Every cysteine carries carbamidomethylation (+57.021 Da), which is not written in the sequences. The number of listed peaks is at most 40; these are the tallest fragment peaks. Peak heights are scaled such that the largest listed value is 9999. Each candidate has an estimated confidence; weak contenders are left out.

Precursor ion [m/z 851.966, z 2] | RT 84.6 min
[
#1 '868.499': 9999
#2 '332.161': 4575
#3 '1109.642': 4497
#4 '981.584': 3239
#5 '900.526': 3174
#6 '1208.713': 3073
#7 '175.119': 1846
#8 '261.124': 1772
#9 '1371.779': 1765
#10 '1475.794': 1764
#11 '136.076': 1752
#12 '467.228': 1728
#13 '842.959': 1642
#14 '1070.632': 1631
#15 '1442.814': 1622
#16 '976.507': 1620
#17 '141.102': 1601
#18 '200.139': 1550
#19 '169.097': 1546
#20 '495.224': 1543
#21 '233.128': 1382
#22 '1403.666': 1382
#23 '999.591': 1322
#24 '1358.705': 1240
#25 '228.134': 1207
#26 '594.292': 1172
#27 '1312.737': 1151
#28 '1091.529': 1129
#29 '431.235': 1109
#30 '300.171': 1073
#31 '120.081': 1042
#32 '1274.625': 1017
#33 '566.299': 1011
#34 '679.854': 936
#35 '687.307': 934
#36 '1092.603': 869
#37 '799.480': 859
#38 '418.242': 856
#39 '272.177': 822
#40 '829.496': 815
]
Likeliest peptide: QVYGGQAVAQALVAATR
Assignment confidence: 0.99
Formula: C74H123N23O23; Theoretical neutral mass: 1701.9162 Da; Intensity explained: 31%; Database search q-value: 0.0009; Measured neutral mass: 1701.917 Da; Residues whose order the peaks leave open: Q1-V2, G4-Q6, Q10-V13, A14-T16
Peak labels: 175.119 is y1; 418.242 is y4; 829.496 is y8; 900.526 is y9; 999.591 is y10; 1070.632 is y11; 1312.737 is y14; 1475.794 is y15; 228.134 is b2; 981.584 is y10-H2O; 687.307 is b7-NH3; 200.139 is a2; 842.959 is prec-H2O(2+); 136.076 is imm(Y)
Apparently also in the isolation window: YPAYVQLPNNLGVVR (2+, m/z 851.97): 261.124 is b2; 332.161 is b3; 495.224 is b4; 594.292 is b5; 868.499 is y8; 1109.642 is y10; 1208.713 is y11; 1371.779 is y12; 1442.814 is y13

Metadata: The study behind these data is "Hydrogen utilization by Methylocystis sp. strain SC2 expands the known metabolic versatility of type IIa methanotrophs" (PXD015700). Sample species: Methylocystis hydrogenophila. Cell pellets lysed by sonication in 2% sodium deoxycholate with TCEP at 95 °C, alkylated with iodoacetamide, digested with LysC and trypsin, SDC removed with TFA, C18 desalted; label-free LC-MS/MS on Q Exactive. Recorded for this sample: strain: SC2; material: cells. Cleaved with trypsin. Spectra were acquired on Q Exactive.